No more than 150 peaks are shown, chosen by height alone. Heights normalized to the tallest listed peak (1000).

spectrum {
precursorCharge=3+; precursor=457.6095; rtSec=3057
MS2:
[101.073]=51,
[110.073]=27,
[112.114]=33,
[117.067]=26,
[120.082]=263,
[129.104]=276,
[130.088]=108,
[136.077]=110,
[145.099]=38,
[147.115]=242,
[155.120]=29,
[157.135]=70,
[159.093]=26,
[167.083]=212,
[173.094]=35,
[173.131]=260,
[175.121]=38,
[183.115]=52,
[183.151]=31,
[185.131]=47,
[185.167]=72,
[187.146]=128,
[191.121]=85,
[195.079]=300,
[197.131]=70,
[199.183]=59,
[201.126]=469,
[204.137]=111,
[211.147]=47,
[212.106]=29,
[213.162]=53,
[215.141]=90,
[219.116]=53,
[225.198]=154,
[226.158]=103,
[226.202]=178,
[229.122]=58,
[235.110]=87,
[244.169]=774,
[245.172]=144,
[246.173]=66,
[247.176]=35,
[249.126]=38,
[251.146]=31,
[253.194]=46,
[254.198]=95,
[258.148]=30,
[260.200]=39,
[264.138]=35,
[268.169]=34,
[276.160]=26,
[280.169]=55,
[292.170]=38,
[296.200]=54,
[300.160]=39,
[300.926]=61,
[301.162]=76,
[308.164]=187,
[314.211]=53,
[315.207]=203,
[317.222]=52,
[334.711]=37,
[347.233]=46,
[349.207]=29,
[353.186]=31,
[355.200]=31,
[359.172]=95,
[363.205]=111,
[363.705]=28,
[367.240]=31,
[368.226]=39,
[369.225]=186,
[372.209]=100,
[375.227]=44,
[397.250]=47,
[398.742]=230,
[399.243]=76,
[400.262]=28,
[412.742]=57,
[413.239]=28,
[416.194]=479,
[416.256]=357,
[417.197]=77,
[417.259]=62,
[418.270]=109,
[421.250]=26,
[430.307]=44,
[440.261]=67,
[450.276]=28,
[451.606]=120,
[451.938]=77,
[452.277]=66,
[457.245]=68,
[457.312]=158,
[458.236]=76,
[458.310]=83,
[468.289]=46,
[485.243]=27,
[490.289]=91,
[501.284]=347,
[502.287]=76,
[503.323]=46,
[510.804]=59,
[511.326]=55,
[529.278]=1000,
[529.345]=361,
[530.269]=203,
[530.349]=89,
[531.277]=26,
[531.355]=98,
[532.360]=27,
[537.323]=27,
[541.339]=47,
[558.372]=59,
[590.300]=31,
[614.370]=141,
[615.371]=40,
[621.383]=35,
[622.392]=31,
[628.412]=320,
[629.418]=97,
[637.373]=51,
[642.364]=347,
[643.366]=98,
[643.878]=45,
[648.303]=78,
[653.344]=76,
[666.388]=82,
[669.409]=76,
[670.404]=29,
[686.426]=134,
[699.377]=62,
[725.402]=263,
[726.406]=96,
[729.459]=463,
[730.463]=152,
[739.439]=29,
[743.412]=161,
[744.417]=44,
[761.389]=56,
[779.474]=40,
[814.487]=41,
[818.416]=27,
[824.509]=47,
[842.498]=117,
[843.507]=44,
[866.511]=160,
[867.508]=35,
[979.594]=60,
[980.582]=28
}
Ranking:
* RSDGILTVLTAPK | 99%
Modified residues: none | Formula: C60H107N17O19 | Intensity explained: 56% | Cleavages seen: 10 of 12 | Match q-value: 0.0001 | Precursor neutral mass: 1369.807 Da | Residues whose order the peaks leave open: R1-D3
Interpreted peaks: 529.278 [b(5)] | 244.169 [y(2)] | 416.194 [b(4)] | 201.126 [int TV] | 729.459 [y(7)] | 529.345 [y(5)] | 416.256 [y(4)] | 501.284 [a(5)] | 642.364 [b(6)] | 628.412 [y(6)] | 129.104 [y(1)-H2O] | 725.402 [b(7)-H2O] | 173.131 [int TV-CO] | 147.115 [y(1)] | 315.207 [y(3)] | 743.412 [b(7)] | 730.463 [y(7) iso1] | 245.172 [y(2) iso1] | 614.370 [a(6)] | 187.146 [int LT-CO] | 451.606 [precursor-H2O+++] | 363.205 [b(7)-H2O++] | 130.088 [y(1)-NH3] | 226.158 [y(2)-H2O] | 372.209 [b(7)++] | 643.366 [b(6) iso1] | 629.418 [y(6) iso1] | 726.406 [b(7)-H2O iso1] | 359.172 [b(3)] | 215.141 [int LT] | 530.349 [y(5) iso1] | 417.197 [b(4) iso1] | 451.938 [precursor-H2O+++ iso1] | 502.287 [a(5) iso1] | 185.167 [int VL-CO] | 197.131 [int LT-H2O] | 417.259 [y(4) iso1] | 412.742 [b(8)-H2O++] | 511.326 [y(5)-H2O] | 296.200 [int LTV-H2O] | 314.211 [int LTV] | 213.162 [int VL] | 183.115 [int TV-H2O] | 744.417 [b(7) iso1] | 615.371 [a(6) iso1] | 145.099 [int TA-CO] | 173.094 [int TA] | 363.705 [b(7)-H2O++ iso1]

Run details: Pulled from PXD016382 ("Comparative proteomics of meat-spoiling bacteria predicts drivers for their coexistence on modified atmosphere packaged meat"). Sample conditions: material: bacterial cells; medium: meat simulation medium; time: exponential growth phase. The protease used was trypsin. For these measurements the instrument was Q Exactive HF-X and fragmentation was done by HCD.